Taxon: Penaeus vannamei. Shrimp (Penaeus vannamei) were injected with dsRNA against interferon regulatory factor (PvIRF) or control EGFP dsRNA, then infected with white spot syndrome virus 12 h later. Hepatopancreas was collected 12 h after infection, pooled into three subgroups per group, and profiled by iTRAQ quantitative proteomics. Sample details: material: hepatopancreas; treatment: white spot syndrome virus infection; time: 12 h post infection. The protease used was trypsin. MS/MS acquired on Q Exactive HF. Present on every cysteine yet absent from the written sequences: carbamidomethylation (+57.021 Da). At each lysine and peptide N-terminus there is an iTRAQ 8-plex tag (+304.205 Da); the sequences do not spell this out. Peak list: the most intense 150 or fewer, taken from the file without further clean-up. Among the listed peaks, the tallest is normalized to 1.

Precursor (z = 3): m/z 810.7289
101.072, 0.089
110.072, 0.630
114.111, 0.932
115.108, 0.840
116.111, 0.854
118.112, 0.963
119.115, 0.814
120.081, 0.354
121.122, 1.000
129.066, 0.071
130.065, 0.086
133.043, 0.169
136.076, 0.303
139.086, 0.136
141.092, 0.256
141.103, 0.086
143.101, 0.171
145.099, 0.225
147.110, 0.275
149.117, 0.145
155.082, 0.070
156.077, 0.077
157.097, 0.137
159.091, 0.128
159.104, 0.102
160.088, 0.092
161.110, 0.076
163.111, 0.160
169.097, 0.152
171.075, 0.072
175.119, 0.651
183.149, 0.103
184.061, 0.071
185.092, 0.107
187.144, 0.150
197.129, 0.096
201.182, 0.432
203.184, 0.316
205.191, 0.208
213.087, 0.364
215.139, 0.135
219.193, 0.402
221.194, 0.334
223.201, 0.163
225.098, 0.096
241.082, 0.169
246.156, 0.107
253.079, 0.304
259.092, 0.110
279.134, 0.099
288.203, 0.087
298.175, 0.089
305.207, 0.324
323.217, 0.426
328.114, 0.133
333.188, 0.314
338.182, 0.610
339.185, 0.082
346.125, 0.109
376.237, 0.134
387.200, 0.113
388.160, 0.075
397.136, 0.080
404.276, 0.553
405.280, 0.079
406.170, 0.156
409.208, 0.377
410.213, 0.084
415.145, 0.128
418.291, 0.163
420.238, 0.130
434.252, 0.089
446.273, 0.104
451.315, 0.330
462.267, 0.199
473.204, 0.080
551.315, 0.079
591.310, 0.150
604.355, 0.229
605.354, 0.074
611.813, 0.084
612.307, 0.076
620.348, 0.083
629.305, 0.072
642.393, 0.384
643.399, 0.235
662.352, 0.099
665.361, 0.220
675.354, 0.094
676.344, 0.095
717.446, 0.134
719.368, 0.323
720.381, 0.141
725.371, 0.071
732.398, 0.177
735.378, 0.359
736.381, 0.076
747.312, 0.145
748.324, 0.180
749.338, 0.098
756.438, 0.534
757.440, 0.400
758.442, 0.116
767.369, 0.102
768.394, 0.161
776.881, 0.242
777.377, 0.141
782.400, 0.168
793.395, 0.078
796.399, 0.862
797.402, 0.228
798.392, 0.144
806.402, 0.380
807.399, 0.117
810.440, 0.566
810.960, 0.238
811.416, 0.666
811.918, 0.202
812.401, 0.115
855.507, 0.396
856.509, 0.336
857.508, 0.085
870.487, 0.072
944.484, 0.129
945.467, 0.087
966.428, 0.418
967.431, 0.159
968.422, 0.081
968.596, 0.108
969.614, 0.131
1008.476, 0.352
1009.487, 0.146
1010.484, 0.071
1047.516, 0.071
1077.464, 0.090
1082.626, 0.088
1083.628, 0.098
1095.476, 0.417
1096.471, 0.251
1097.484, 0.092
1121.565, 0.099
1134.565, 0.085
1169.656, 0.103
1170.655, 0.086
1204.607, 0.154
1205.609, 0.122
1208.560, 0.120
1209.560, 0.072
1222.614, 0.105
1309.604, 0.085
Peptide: VM(+15.99)GGMPDITIECSGAESSIR 98%
PTMs: oxidation on M2
Formula: C92[13C]7H168N27[15N]O36S3
Bonds covered: 15 of 19
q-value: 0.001
Precursor neutral mass: 2429.165 Da
Residues the ladder does not order: V1-M2, P6-D7
Interpreted peaks:
| m/z | ion |
|---|---|
| 114.11 | reporter ion |
| 115.11 | reporter ion |
| 116.11 | reporter ion |
| 118.11 | reporter ion |
| 119.12 | reporter ion |
| 121.12 | reporter ion |
| 133.04 | Imm-C(cam) |
| 175.12 | y1 |
| 288.20 | y2 |
| 462.27 | y4 |
| 551.32 | b2 |
| 591.31 | y5 |
| 662.35 | y6 |
| 665.36 | b4 |
| 719.37 | y7 |
| 732.40 | b5-CH4SO |
| 796.40 | b5 |
| 797.40 | b5 M+1 |
| 806.40 | y8 |
| 807.40 | y8 M+1 |
| 944.48 | b7-CH4SO |
| 966.43 | y9 |
| 967.43 | y9 M+1 |
| 1008.48 | b7 |
| 1009.49 | b7 M+1 |
| 1010.48 | b7 M+2 |
| 1077.46 | y10-H2O |
| 1095.48 | y10 |
| 1096.47 | y10 M+1 |
| 1097.48 | y10 M+2 |
| 1121.57 | b8 |
| 1204.61 | b9-H2O |
| 1205.61 | b9-H2O M+1 |
| 1208.56 | y11 |
| 1209.56 | y11 M+1 |
| 1222.61 | b9 |
| 1309.60 | y12 |